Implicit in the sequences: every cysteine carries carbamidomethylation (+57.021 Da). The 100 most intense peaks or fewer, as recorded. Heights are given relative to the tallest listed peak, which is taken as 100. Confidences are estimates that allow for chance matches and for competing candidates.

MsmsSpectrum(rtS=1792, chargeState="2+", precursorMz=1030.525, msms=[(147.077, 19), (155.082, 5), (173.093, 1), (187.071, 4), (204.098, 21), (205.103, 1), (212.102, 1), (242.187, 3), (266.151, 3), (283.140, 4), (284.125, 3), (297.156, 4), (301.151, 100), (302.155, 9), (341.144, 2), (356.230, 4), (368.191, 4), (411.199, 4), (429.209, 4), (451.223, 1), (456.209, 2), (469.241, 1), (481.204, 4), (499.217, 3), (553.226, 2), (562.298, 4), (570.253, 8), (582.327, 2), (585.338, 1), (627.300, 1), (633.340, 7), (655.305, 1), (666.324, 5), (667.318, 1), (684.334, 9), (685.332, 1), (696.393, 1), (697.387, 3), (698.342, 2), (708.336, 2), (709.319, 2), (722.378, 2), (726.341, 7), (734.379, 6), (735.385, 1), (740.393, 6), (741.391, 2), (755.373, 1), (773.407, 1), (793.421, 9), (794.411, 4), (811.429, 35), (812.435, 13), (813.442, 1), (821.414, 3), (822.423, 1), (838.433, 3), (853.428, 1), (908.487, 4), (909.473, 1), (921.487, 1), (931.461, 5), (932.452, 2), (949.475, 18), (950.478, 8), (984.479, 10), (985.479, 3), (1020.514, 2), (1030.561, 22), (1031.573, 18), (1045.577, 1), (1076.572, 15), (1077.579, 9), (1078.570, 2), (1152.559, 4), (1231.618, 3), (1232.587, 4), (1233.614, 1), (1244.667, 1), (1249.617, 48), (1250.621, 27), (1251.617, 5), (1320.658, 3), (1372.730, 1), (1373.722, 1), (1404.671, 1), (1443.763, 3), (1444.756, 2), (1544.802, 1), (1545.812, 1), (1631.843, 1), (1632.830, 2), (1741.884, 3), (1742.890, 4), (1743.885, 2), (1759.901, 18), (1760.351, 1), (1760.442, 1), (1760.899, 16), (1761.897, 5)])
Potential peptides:
  LKNPESAAPPAPAQATSQPGQ 0.99
Modifications: none; Calculated monoisotopic mass: 2059.0334 Da; Explained intensity: 75%; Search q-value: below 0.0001; Protein: Uncharacterized protein (MXAN_4024, Q1D570); Neutral mass: 2059.035 Da; Order taken from the database: L1-K2, P4-E5, S6-A7, P10-A11, P12-A13
Assignments:
mz,ion
147.077,y1
155.082,int(PG)
173.093,int(AT)
187.071,y2-NH3
204.098,y2
205.103,y2 isotope
212.102,int(NP)
242.187,b2
266.151,int(APP)
283.140,y3-H2O
284.125,y3-NH3
297.156,int(PAQ)
301.151,y3
302.155,y3 isotope
341.144,int(NPE)
356.230,b3
368.191,int(APAQ)
411.199,y4-H2O
429.209,y4
456.209,int(PESAA)
469.241,int(KNPE)
499.217,y5-NH3
562.298,int(PPAPAQ)
582.327,b5
722.378,b15++
740.393,b7
741.391,b7 isotope
793.421,b8-H2O
794.411,b8-NH3
811.429,b8
812.435,b8 isotope
813.442,b8 2nd isotope
908.487,b9
984.479,y10
985.479,y10 isotope
1076.572,b11
1077.579,b11 isotope
1152.559,y12
1231.618,y13-H2O
1232.587,y13-NH3
1244.667,b13
1249.617,y13
1250.621,y13 isotope
1251.617,y13 2nd isotope
1320.658,y14
1372.730,b14
1373.722,b14 isotope
1443.763,b15
1444.756,b15 isotope
1544.802,b16
1545.812,b16 isotope
1631.843,b17
1741.884,b18-H2O
1742.890,b18-H2O isotope
1743.885,b18-H2O 2nd isotope
1759.901,b18
1760.899,b18 isotope
1761.897,b18 2nd isotope

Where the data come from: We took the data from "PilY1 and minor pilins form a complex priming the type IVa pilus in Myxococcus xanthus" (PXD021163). Taxonomy: Myxococcus xanthus DK 1622. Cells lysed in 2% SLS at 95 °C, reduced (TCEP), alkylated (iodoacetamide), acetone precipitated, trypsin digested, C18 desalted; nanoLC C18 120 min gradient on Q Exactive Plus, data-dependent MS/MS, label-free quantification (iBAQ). Sample conditions: strain: DK1622 derivative. Cleaved with trypsin.